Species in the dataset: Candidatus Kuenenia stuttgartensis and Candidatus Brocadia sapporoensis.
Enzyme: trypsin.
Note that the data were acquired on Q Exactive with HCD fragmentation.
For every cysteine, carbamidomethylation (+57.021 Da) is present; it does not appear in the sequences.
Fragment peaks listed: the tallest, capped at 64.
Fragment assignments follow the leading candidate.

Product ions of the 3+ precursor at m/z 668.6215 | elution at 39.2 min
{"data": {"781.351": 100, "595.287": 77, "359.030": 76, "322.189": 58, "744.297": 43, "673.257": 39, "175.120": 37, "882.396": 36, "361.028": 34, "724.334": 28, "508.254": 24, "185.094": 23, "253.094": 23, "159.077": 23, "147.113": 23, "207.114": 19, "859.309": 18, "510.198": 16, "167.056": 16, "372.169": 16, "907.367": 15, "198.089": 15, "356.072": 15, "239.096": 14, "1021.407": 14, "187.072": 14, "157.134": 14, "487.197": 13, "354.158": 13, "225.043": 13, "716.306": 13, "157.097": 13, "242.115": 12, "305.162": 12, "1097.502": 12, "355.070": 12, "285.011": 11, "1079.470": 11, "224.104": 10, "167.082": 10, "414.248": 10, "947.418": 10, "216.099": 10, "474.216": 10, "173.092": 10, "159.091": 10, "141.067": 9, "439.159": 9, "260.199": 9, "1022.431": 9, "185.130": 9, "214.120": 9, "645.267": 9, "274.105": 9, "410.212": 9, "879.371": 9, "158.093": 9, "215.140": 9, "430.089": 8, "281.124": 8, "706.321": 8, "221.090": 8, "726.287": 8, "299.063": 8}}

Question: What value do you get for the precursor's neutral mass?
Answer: First m/z − 1.00728, then × 3: 2002.843 Da.

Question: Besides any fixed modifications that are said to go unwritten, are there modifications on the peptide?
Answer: No.

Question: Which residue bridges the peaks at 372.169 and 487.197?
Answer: Peak-to-peak difference 115.028; matches aspartate (D), residue mass 115.027.

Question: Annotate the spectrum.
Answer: 175.120 y1 | 322.189 y2 | 508.254 y4 | 595.287 y5 | 724.334 y6 | 781.351 y7 | 882.396 y8 | 1097.502 y11 | 372.169 b3 | 487.197 b4 | 673.257 b6 | 744.297 b7 | 907.367 b8 | 1021.407 b10 | 158.093 y1-NH3 | 305.162 y2-NH3 | 706.321 y6-H2O | 1079.470 y11-H2O | 354.158 b3-H2O | 726.287 b7-H2O | 207.114 a2 | 645.267 a6 | 716.306 a7 | 879.371 a8 | 141.067 internal GT-H2O | 159.077 internal GT | 187.072 internal GE | 198.089 internal GGT-H2O | 216.099 internal GGT | 253.094 internal HD | 274.105 internal GES | 439.159 internal HDGE

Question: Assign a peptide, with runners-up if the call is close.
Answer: AYHDGEAYGGTTGESGEFR
ID confidence: 0.99